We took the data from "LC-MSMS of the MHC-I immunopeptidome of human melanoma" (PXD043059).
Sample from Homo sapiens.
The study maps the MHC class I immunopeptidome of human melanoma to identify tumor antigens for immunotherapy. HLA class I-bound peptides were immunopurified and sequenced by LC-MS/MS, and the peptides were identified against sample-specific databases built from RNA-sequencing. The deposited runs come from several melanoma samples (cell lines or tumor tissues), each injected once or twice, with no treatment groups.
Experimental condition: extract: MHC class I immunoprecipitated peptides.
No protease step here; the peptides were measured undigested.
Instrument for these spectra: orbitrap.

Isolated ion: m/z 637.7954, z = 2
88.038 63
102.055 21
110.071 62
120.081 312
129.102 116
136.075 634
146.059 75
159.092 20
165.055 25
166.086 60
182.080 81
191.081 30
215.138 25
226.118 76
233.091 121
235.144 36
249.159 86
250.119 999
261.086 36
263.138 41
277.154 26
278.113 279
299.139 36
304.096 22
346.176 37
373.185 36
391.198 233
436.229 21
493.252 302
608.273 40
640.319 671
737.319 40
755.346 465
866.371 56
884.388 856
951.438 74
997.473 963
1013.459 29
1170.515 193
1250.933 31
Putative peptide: NYLEDFGGGRF - near certain
Elemental formula: C58H79N15O18
Calculated mass: 1273.5728 Da
Precursor mass error: +2.7 ppm
Intensity explained: 83%
Bonds covered: 7 of 10
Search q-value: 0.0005
Protein: 2-oxoglutarate and iron-dependent oxygenase domain-containing protein 3 (OGFOD3, Q6PK18)
Measured neutral mass: 1273.576 Da
Residues the ladder does not order: N1-Y2, G8-R10
Matched peaks: 88.04 (immonium D); 102.06 (immonium E); 120.08 (immonium F); 136.08 (immonium Y); 166.09 (y(1)); 249.16 (YL-28 internal); 250.12 (a(2)); 261.09 (b(2)-17); 277.15 (YL internal); 278.11 (b(2)); 373.19 (b(3)-18); 391.20 (b(3)); 436.23 (y(4)); 493.25 (y(5)); 640.32 (y(6)); 755.35 (y(7)); 866.37 (y(8)-18); 884.39 (y(8)); 997.47 (y(9))